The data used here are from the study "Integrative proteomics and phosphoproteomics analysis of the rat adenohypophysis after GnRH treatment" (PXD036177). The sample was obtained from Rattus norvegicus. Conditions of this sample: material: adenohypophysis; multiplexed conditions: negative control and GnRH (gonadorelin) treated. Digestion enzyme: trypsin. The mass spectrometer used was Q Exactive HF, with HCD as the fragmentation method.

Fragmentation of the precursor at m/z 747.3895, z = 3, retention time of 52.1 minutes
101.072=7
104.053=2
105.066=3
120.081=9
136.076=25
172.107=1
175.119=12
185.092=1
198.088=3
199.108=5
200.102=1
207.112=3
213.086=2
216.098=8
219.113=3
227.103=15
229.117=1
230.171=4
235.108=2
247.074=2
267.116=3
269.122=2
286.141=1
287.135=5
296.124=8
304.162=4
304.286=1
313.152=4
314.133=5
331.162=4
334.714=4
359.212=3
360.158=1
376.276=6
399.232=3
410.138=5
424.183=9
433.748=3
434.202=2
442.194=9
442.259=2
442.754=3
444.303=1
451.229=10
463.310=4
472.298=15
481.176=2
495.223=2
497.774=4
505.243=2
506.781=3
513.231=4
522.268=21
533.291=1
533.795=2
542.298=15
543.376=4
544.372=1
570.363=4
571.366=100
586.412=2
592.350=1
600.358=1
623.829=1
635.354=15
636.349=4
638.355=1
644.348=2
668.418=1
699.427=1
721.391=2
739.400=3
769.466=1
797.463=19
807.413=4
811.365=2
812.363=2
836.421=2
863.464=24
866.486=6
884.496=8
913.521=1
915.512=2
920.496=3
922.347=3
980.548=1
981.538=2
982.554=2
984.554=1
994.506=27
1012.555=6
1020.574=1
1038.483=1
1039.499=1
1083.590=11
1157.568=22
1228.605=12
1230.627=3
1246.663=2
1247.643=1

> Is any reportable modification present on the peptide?
Yes. Reportable: a TMT 6/10/11-plex tag on the N-terminus.

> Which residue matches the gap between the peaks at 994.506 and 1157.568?
A residue mass of 163.063, that of tyrosine (Y), matches the observed gap of 163.062.

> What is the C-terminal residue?
That is arginine (R).

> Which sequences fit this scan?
{"[TMT6plex]-ELVPESQAYMDLLAFER": "99%"}

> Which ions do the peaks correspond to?
y1 175.119 | y2 304.162 | y3 451.229 | y4 522.268 | y5 635.354 | y7 863.464 | y8 994.506 | y9 1157.568 | y10 1228.605 | b1 359.212 | b2 472.298 | b3 571.366 | b4 668.418 | b5 797.463 | b6 884.496 | b7 1012.555 | b8 1083.590 | b9 1246.663 | y2-17 287.135 | y3-17 434.202 | y4-17 505.243 | b6-18 866.486 | a2 444.303 | a3 543.376 | a5 769.466 | a7 984.554 | int. QA-28 172.107 | int. SQ-18 198.088 | int. PE-28 199.108 | int. QA 200.102 | int. AY-28 207.112 | int. SQ 216.098 | int. AF 219.113 | int. PE 227.103 | int. DL 229.117 | int. AY 235.108 | int. MD 247.074 | int. PES-18 296.124 | int. PES 314.133 | int. MDL 360.158 | int. YMD 410.138 | int. PESQ 442.194 | int. AYMD 481.176 | int. PESQA 513.231 | immonium Q 101.072 | immonium M 104.053 | immonium F 120.081 | immonium Y 136.076 | whole tag 230.171

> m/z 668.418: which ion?
m/z 668.418, ion b4, the first 4 residues (ELVP), charge 1+.